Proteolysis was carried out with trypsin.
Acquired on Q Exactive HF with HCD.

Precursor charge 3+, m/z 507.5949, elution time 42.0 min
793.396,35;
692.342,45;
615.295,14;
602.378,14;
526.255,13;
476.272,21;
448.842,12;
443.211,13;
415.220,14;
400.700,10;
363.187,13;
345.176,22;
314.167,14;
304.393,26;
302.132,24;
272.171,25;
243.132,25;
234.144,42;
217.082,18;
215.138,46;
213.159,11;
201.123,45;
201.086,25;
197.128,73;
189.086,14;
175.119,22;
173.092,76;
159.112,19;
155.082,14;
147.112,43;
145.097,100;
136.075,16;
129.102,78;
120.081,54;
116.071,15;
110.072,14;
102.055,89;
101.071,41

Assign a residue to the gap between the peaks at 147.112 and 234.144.
gap=87.032; residue=serine (S); residue mass=87.032

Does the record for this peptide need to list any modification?
No, there is none to report.

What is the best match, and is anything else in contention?
1. TAEIEALTSEIESK (prob. 99%)

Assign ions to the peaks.
- E immonium, 102.055
- y1-H2O, 129.102
- a2, 145.097
- y1, 147.112
- b2-H2O, 155.082
- b2, 173.092
- y2, 234.144
- b3, 302.132
- AEI internal, 314.167
- y3-H2O, 345.176
- y3, 363.187
- b4, 415.220
- AEIE internal, 443.211
- y4, 476.272
- b5-H2O, 526.255
- b6, 615.295
- y6, 692.342
- y7, 793.396